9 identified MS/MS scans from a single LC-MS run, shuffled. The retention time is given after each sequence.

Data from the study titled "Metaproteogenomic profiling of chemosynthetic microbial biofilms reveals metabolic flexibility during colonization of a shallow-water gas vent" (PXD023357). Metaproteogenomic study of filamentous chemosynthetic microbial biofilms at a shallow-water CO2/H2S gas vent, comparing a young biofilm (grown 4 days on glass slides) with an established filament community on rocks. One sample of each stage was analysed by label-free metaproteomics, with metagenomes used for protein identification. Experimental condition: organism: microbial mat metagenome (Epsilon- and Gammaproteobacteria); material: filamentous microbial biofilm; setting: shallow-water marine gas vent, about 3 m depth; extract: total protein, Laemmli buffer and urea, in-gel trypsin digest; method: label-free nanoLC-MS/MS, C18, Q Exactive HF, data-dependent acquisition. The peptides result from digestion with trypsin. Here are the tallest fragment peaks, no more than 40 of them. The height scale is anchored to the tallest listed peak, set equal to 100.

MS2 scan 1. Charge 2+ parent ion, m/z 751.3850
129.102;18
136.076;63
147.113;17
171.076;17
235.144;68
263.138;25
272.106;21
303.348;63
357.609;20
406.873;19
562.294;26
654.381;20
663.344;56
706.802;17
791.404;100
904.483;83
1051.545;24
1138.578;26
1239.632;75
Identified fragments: 562.294 y6, 663.344 y7 +T, 791.404 y8 +Q, 904.483 y9 +L, 1051.545 y10 +F, 1138.578 y11 +S, 1239.632 y12 +T, 263.138 b2 +VY, 235.144 a2, 136.076 immonium Y
First choice: VYTSFLQTGTATGR
How sure: 99%
Close rivals: none in contention
Retention time: 94.4 min

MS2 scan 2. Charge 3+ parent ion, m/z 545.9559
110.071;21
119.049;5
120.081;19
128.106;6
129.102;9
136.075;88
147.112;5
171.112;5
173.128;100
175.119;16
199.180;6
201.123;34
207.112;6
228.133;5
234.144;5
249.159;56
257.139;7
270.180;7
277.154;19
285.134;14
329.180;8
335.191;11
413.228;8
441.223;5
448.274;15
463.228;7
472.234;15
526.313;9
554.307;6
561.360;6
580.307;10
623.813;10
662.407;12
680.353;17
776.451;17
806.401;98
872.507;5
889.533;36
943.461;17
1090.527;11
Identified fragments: 175.119 y1 +R, 580.307 y4 +YIE, 806.401 y6 +PE, 943.461 y7 +H, 472.234 y7²⁺, 1090.527 y8 +F, 623.813 y10²⁺ +GV, 680.353 y11²⁺ +L, 277.154 b2 +YL, 463.228 y7-H2O²⁺, 249.159 a2, 171.112 internal LG, 257.139 internal FH-CO, 270.180 internal LGV, 285.134 internal FH, 441.223 internal GVFH, 110.071 immonium H, 120.081 immonium F, 136.075 immonium Y
First choice: YLLGVFHPEYIER
How sure: 99%
Close rivals: none in contention
Retention time: 128.2 min

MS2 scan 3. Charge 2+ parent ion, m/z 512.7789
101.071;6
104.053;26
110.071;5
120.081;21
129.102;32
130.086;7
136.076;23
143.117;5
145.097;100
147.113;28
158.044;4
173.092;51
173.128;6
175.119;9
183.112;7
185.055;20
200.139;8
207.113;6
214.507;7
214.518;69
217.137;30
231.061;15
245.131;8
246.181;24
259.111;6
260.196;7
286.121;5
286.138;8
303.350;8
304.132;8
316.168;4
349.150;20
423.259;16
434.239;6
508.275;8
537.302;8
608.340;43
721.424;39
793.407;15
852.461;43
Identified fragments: 147.113 y1 +K, 260.196 y2 +L, 423.259 y3 +Y, 537.302 y4 +N, 608.340 y5 +A, 721.424 y6 +I, 852.461 y7 +M, 173.092 b2 +TA, 304.132 b3 +M, 129.102 y1-H2O, 130.086 y1-NH3, 286.121 b3-H2O, 145.097 a2, 217.137 internal MI-CO, 245.131 internal MI, 316.168 internal AMI, 349.150 internal ANY, 104.053 immonium M, 136.076 immonium Y
First choice: TAMIANYLK
How sure: 99%
Close rivals: none in contention
Retention time: 97.3 min

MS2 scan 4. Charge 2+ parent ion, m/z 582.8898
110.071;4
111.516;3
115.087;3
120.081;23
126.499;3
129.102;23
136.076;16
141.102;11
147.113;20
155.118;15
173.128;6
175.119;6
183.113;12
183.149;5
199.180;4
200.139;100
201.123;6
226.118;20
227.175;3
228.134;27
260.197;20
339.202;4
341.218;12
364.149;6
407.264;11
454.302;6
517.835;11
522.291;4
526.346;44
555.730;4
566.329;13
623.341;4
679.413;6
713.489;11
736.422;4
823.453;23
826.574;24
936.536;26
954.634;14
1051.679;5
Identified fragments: 147.113 y1 +K, 260.197 y2 +L, 713.489 y6, 826.574 y7 +I, 954.634 y8 +Q, 1051.679 y9 +P, 526.346 y9²⁺, 339.202 b3 +IPQ, 566.329 b5 +IN, 679.413 b6 +I, 129.102 y1-H2O, 517.835 y9-NH3²⁺, 183.149 a2, 341.218 internal INI, 454.302 internal INIL
First choice: IPQINILLLK
How sure: 99%
Close rivals: none in contention
Retention time: 141.4 min

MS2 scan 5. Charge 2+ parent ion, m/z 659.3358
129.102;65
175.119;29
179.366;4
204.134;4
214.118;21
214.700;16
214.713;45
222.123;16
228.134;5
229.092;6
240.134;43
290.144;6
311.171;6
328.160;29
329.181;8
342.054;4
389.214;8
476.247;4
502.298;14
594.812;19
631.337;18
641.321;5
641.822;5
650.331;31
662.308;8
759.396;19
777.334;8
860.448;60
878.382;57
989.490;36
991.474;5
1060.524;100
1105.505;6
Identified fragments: 175.119 y1 +R, 290.144 y2 +D, 389.214 y3 +V, 502.298 y4 +I, 631.337 y5 +E, 759.396 y6 +Q, 860.448 y7 +T, 989.490 y8 +E, 1060.524 y9 +A, 594.812 y10²⁺ +K, 329.181 b3 +EKA, 240.134 b2-H2O, 311.171 b3-H2O, 650.331 parent-H2O²⁺
First choice: EKAETQEIVDR
How sure: 99%
Close rivals: none in contention
Retention time: 37.7 min

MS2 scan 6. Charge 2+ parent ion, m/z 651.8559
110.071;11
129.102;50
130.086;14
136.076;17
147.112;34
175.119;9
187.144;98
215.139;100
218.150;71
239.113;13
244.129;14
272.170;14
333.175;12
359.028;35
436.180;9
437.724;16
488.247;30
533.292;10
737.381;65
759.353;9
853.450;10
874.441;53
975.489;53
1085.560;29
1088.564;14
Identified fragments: 147.112 y1 +K, 218.150 y2 +A, 333.175 y3 +D, 533.292 y5 +TV, 737.381 y7 +GF, 874.441 y8 +H, 437.724 y8²⁺, 975.489 y9 +T, 488.247 y9²⁺, 1088.564 y10 +I, 215.139 b2 +TL, 1085.560 b10, 129.102 y1-H2O, 130.086 y1-NH3, 853.450 b8-H2O, 187.144 a2, 239.113 internal TH, 110.071 immonium H
First choice: TLITHGFTVDAK
How sure: 99%
Close rivals: none in contention
Retention time: 78.0 min

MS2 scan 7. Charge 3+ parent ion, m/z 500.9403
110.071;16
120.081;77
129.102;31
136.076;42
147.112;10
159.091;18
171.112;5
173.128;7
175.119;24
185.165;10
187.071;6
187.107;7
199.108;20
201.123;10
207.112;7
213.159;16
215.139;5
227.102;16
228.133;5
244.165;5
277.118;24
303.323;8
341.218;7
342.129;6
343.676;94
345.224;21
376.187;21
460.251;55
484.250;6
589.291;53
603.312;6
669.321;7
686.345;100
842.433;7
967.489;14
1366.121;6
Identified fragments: 175.119 y1 +R, 345.224 y3 +VA, 460.251 y4 +D, 589.291 y5 +E, 686.345 y6 +P, 343.676 y6²⁺, 842.433 y8 +GV, 213.159 b2 +IV, 669.321 y6-NH3, 185.165 a2, 171.112 internal VA, 199.108 internal PE-CO, 227.102 internal PE, 228.133 internal VAG, 277.118 internal FE, 342.129 internal PED, 376.187 internal VFE, 120.081 immonium F
First choice: IVFEVAGVPEDVAR
How sure: 99%
Close rivals: none in contention
Retention time: 126.0 min

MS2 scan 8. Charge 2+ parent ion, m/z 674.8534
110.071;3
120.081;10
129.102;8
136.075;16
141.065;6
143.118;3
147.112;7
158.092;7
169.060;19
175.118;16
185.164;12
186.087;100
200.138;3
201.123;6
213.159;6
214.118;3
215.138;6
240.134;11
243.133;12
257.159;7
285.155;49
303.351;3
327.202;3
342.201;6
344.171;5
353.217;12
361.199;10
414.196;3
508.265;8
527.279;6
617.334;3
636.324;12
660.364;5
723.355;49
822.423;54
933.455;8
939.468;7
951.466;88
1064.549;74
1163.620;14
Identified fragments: 175.118 y1 +R, 361.199 y2 +W, 508.265 y3 +F, 636.324 y4 +Q, 723.355 y5 +S, 822.423 y6 +V, 951.466 y7 +E, 1064.549 y8 +L, 1163.620 y9 +V, 186.087 b2 +AN, 285.155 b3 +V, 527.279 b5 +LE, 344.171 y2-NH3, 933.455 y7-H2O, 169.060 b2-NH3, 158.092 a2, 257.159 a3, 185.164 internal VL-CO, 213.159 internal VL, 214.118 internal NV, 215.138 internal LE-CO, 243.133 internal LE, 327.202 internal NVL, 342.201 internal VLE, 120.081 immonium F
First choice: ANVLEVSQFWR
How sure: 99%
Close rivals: none in contention
Retention time: 134.0 min

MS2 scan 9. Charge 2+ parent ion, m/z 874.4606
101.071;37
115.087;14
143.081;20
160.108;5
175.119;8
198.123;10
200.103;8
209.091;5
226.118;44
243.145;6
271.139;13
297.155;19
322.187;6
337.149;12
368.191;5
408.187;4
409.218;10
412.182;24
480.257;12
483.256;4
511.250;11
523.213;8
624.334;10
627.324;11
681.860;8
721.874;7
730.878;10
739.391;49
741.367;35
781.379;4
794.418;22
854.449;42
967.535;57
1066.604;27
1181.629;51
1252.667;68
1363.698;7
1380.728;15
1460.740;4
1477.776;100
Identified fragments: 175.119 y1 +R, 322.187 y2 +F, 409.218 y3 +S, 480.257 y4 +A, 627.324 y5 +F, 741.367 y6 +N, 854.449 y7 +L, 967.535 y8 +L, 1066.604 y9 +V, 1181.629 y10 +D, 1252.667 y11 +A, 1380.728 y12 +Q, 1477.776 y13 +P, 739.391 y13²⁺, 143.081 b2 +AA, 271.139 b3 +Q, 368.191 b4 +P, 781.379 b8, 1363.698 y12-NH3, 681.860 y12-H2O²⁺, 1460.740 y13-NH3, 730.878 y13-NH3²⁺, 794.418 y14-H2O²⁺, 115.087 a2, 243.145 a3, 198.123 internal QP-CO, 200.103 internal AQ, 226.118 internal QP, 297.155 internal AQP, 412.182 internal PQAD, 511.250 internal PQADV, 624.334 internal PQADVL, 101.071 immonium Q
First choice: AAQPQADVLLNFASFR
How sure: 99%
Close rivals: none in contention
Retention time: 142.2 min